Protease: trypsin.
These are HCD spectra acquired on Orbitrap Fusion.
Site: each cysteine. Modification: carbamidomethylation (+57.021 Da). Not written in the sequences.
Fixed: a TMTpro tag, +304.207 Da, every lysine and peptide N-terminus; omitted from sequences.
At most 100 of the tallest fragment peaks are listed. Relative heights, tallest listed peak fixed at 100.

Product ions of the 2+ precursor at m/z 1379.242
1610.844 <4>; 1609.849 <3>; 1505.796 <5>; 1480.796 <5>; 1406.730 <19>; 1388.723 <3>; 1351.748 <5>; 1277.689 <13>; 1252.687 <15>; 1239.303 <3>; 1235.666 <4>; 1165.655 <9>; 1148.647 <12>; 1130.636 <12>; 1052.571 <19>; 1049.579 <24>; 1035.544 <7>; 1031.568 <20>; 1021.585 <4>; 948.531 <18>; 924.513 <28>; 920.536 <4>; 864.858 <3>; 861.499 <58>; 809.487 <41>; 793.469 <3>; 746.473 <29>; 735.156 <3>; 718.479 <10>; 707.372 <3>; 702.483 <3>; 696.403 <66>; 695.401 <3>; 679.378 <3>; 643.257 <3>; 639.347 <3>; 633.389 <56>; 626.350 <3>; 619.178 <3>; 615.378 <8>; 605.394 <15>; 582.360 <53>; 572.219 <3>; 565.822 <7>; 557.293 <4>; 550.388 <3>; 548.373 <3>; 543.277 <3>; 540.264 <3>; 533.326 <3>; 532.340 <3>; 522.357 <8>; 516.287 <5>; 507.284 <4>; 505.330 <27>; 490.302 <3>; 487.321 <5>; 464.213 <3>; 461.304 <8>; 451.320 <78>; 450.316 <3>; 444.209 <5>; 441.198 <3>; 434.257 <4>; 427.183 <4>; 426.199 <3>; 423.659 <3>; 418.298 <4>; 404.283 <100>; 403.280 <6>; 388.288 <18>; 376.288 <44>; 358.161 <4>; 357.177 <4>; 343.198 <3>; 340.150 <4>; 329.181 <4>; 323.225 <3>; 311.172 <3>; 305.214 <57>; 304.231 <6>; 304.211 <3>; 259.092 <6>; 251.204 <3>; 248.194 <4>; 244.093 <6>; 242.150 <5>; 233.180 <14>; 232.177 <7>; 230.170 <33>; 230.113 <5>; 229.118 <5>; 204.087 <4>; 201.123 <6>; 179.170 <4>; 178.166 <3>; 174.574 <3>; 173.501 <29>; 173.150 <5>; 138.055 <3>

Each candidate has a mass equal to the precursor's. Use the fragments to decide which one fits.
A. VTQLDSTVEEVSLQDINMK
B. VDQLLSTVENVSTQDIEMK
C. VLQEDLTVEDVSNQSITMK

Option A.

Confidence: confident
Assigned peaks:
m/z 451.320: y1+
m/z 582.360: y2+
m/z 696.403: y3+
m/z 809.487: y4+
m/z 924.513: y5+
m/z 1052.571: y6+
m/z 1165.655: y7+
m/z 1252.687: y8+
m/z 1351.748: y9+
m/z 1480.796: y10+
m/z 1609.849: y11+
m/z 404.283: b1+
m/z 505.330: b2+
m/z 633.389: b3+
m/z 746.473: b4+
m/z 861.499: b5+
m/z 948.531: b6+
m/z 1049.579: b7+
m/z 1148.647: b8+
m/z 1277.689: b9+
m/z 1406.730: b10+
m/z 1505.796: b11+
m/z 679.378: y3-NH3+
m/z 1035.544: y6-NH3+
m/z 1235.666: y8-NH3+
m/z 487.321: b2-H2O+
m/z 615.378: b3-H2O+
m/z 1031.568: b7-H2O+
m/z 1130.636: b8-H2O+
m/z 1388.723: b10-H2O+
m/z 376.288: a1+
m/z 605.394: a3+
m/z 718.479: a4+
m/z 920.536: a6+
m/z 1021.585: a7+
m/z 201.123: int. TV
m/z 229.118: int. LD
m/z 230.113: int. TQ
m/z 242.150: int. QL
m/z 244.093: int. QD
m/z 259.092: int. EE
m/z 311.172: int. SLQ-H2O
m/z 329.181: int. SLQ
m/z 340.150: int. VEE-H2O
m/z 343.198: int. TQL
m/z 357.177: int. QLD
m/z 358.161: int. VEE
m/z 444.209: int. QLDS
m/z 305.214: tag ion
m/z 1610.844: y11+ isotope